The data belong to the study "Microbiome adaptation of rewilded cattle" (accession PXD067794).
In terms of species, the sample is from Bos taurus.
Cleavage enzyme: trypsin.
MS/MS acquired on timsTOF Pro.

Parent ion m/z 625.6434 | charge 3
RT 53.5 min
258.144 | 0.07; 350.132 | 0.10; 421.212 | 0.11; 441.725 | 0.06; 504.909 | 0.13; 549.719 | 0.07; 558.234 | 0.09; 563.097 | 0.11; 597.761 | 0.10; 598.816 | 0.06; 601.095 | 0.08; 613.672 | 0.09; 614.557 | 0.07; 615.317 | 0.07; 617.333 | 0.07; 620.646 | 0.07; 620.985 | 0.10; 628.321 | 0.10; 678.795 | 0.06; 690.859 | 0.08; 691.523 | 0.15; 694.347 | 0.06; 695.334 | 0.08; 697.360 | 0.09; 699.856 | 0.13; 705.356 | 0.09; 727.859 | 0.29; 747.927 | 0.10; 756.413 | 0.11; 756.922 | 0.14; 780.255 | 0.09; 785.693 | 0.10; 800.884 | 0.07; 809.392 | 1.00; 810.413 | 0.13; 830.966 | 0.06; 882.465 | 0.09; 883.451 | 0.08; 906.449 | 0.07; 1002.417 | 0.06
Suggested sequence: [+57.0215]-SIYGEKFDDENFILK
Probability: 35%
Lower-ranked matches: none in contention
Precursor neutral mass: 1873.908 Da
Peak identities: 258.144 b2, 350.132 int(YGE), 441.725 b7^2+, 727.859 y12^2+, 800.884 y13-17^2+, 809.392 y13^2+